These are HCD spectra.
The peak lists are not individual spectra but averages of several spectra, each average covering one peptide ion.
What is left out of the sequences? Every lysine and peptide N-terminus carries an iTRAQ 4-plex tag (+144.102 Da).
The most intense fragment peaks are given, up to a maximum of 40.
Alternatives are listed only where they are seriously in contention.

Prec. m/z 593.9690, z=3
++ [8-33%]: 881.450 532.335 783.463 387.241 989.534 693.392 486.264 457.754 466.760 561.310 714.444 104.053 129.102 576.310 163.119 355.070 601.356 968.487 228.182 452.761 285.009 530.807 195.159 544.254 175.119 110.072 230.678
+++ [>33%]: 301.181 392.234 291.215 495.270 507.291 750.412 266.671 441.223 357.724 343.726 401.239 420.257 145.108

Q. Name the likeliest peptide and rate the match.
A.
#1 KDS(ph)LSMGVSSEK (prob. 0.99)

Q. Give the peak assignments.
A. b3-H3PO4²⁺ = 301.181, y1 = 291.215, b7-H3PO4²⁺ = 495.270, y3 = 507.291, y6 = 750.412, b2²⁺ = 266.671, b4-H3PO4²⁺ = 357.724, b5-H3PO4²⁺ = 401.239, y2 = 420.257, whole tag = 145.108, y7 = 881.450, b2 = 532.335, b7-H3PO4 = 989.534, y5 = 693.392, b6-H3PO4²⁺ = 466.760, parent-H3PO4³⁺ = 561.310, b4-H3PO4 = 714.444, imm. M = 104.053, y4-H2O = 576.310, b3-H3PO4 = 601.356, y8 = 968.487, b7²⁺ = 544.254